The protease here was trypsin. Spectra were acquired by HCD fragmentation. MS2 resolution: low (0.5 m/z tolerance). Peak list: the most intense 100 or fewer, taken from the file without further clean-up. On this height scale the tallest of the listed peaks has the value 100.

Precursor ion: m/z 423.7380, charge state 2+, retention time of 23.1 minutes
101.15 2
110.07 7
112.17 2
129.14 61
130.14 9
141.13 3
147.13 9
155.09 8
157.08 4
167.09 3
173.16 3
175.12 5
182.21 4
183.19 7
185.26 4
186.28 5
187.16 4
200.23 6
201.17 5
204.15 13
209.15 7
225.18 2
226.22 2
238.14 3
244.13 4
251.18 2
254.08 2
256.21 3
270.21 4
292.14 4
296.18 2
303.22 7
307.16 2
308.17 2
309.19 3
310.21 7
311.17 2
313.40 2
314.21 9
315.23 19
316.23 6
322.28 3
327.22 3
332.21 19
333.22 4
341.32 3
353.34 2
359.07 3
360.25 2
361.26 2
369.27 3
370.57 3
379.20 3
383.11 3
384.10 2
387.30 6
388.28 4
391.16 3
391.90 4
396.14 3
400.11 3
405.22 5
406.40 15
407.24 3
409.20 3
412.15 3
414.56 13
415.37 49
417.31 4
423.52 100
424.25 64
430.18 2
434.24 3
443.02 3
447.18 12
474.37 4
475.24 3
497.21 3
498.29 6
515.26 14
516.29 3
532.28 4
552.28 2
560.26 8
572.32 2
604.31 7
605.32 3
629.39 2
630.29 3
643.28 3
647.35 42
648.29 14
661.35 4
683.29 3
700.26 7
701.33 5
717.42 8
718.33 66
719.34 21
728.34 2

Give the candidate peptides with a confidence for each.
* KASLDQGK - almost certain, 99%

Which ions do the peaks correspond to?
101.15 [a(1)], 129.14 [y(1)-H2O], 147.13 [y(1)], 182.21 [b(2)-H2O], 183.19 [b(2)-NH3], 200.23 [b(2)], 204.15 [y(2)], 270.21 [b(3)-NH3], 314.21 [y(3)-H2O], 315.23 [y(3)-NH3 or y(6)-H2O^2], 332.21 [y(3)], 430.18 [y(4)-NH3], 447.18 [y(4)], 498.29 [b(5)-NH3], 515.26 [b(5)], 516.29 [b(5) 13C], 560.26 [y(5)], 630.29 [y(6)-NH3], 643.28 [b(6)], 647.35 [y(6)], 648.29 [y(6) 13C], 683.29 [b(7)-NH3], 700.26 [b(7)], 718.33 [y(7)], 719.34 [y(7) 13C]

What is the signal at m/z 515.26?
m/z: 515.26 | Ion: b(5) | Description: the first 5 residues (KASLD), charge 1+

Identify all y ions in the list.
y1, y2, y3, y4, y5, y6 and y7.

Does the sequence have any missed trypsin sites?
1 altogether: after K1.